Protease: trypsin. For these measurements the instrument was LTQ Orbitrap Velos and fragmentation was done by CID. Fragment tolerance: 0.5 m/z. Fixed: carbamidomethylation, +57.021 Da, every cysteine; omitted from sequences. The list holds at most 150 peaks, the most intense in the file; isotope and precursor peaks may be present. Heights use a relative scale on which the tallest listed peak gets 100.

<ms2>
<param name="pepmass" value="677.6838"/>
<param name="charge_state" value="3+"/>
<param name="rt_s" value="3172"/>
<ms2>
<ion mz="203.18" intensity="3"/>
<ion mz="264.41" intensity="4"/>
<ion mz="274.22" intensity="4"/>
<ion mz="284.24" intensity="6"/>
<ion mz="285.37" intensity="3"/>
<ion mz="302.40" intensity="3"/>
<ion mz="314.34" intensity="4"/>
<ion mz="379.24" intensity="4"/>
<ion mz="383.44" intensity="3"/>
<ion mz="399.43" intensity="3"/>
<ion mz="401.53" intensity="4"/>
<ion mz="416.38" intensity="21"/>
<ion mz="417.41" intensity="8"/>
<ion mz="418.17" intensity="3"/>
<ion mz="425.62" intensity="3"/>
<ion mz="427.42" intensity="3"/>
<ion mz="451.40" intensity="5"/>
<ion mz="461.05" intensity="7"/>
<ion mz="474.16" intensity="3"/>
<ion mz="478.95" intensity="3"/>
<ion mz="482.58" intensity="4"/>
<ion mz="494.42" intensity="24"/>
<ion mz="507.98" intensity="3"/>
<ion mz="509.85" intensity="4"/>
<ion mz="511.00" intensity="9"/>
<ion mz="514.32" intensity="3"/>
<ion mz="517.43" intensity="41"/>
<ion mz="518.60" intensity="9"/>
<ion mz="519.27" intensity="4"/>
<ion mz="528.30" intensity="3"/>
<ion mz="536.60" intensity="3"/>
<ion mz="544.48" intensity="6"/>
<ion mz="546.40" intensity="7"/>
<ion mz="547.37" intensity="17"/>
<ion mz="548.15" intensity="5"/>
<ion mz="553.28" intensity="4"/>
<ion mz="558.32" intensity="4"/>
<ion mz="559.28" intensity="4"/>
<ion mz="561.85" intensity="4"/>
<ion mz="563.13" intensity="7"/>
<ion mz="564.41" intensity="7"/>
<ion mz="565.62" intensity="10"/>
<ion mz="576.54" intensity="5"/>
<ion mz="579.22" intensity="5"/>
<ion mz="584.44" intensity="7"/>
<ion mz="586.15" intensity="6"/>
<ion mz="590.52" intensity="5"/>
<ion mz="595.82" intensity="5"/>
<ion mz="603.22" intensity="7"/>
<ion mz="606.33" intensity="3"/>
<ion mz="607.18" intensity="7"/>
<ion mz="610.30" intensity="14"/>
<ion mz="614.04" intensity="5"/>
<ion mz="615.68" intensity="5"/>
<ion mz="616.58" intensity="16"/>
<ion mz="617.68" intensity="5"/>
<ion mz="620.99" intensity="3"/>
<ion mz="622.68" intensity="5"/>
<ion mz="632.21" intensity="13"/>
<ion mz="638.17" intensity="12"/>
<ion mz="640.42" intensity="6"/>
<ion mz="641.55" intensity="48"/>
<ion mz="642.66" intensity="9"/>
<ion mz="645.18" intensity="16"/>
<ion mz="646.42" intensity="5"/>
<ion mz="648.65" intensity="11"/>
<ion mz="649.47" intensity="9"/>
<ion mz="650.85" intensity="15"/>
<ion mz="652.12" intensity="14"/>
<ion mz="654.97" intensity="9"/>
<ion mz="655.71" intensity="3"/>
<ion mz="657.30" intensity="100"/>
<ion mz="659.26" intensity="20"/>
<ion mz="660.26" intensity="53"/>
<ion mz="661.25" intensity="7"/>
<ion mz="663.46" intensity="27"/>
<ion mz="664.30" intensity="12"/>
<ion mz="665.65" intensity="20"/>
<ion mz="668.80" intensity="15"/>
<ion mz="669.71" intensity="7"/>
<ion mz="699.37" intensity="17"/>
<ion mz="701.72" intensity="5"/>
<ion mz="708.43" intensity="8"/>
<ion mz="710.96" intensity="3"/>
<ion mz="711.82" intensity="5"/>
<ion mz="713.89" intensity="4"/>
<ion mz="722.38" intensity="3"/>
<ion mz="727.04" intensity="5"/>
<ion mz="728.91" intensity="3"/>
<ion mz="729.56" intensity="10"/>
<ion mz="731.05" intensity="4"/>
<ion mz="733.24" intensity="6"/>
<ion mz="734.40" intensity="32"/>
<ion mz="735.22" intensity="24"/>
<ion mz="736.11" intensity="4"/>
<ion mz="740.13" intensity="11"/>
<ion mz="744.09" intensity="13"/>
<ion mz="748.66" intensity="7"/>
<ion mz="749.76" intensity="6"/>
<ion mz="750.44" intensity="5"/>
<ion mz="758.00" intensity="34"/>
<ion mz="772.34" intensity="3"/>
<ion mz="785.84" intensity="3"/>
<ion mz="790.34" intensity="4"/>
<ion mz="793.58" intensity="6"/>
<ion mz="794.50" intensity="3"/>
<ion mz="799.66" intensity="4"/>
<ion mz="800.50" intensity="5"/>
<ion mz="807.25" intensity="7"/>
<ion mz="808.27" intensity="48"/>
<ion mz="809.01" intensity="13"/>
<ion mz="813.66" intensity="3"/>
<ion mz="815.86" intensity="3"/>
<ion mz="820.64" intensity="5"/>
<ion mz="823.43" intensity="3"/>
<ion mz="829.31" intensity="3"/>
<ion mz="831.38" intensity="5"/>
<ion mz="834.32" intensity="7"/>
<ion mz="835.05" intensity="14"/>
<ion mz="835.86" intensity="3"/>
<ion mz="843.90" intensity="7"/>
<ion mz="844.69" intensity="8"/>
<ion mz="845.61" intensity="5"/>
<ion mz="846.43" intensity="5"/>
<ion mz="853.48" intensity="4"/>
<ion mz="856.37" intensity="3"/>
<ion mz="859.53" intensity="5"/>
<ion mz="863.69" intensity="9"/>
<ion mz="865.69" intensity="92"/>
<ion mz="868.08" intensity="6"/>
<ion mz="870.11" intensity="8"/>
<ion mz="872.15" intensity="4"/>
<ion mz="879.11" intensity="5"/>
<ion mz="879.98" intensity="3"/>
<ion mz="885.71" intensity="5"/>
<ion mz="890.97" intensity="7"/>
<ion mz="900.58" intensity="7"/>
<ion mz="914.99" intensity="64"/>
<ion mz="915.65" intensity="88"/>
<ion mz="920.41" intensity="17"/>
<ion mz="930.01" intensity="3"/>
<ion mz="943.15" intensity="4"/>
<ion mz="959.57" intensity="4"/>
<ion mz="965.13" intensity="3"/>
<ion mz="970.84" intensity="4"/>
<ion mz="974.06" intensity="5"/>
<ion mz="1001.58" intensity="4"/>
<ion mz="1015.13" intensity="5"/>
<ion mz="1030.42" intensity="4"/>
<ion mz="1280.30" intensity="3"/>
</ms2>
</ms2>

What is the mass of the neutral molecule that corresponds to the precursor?
2030.030 Da, the result of (m/z minus 1.00728) times 3.

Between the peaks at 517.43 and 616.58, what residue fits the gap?
The difference is 99.15, which corresponds to valine (V), residue mass 99.07.

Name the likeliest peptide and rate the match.
1) TTVDFVSGGHWDLVTAAVR	99%

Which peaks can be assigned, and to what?
y4 416.38, y5 517.43, y6 616.58, y7 729.56, y8 844.69, y12++ 641.55, y14++ 734.40, y15++ 808.27, y16++ 865.69, y17++ 914.99, b2 203.18, b3 302.40, b5 564.41, b6 663.46, b7 750.44, b10 1001.58, b12++ 652.12, b14++ 758.00, b13-H2O++ 699.37, b16-H2O++ 835.05, y5 M+1 518.60, y6 M+1 617.68, b6 M+1 664.30, y8 M+1 845.61

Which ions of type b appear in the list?
b2, b3, b5, b6, b7, b10, b12 and b14.

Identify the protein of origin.
TauD/TfdA-like domain-containing protein (BN1723_005955, A0A0G4NCD6), residues 74 to 92 (shared; other genes: 2).